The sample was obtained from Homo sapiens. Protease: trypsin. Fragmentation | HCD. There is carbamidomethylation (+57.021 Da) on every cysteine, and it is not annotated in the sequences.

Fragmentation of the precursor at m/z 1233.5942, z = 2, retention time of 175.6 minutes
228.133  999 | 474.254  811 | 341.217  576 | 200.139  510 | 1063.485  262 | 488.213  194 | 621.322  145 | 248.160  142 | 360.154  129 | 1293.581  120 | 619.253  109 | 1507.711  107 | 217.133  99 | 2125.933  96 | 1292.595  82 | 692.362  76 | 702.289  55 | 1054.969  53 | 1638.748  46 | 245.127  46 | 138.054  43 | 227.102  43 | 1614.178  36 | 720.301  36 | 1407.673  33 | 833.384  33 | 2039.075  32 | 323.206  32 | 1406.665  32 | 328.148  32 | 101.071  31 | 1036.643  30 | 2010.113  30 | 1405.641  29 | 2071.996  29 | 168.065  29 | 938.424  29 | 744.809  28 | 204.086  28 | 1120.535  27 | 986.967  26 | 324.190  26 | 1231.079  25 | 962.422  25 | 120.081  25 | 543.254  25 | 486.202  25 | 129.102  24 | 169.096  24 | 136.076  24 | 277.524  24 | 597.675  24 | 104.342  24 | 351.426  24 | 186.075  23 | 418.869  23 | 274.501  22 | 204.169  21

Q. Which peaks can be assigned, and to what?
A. 248.160 -> y2 +TK | 474.254 -> y4 +PE | 621.322 -> y5 +F | 692.362 -> y6 +A | 1293.581 -> y11 | 1406.665 -> y12 +I | 1507.711 -> y13 +T | 1638.748 -> y14 +M | 1063.485 -> y18^2 | 228.133 -> b2 +NL | 341.217 -> b3 +I | 129.102 -> y1-H2O | 1054.969 -> y18-NH3^2 | 323.206 -> b3-H2O | 324.190 -> b3-NH3 | 200.139 -> a2 | 217.133 -> int PF-CO | 227.102 -> int PE | 245.127 -> int PF | 328.148 -> int PET | 360.154 -> int PFD | 488.213 -> int PFDQ | 619.253 -> int PFDQM | 720.301 -> int PFDQMT | 101.071 -> imm(Q) | 120.081 -> imm(F) | 1407.673 -> y12 iso1

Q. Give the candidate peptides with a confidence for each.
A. NLIPFDQMTIEDLN[Deamidated]EAFPETK (secure)

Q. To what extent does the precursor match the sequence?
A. Using the theoretical m/z of 1233.5909, one obtains an error of +2.7 ppm.

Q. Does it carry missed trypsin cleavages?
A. No.

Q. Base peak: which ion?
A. m/z 228.133 is assigned as b2, that is, the first 2 residues (NL), charge 1+.

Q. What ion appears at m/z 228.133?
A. m/z: 228.133 | Ion: b2 | Description: the first 2 residues (NL), charge 1+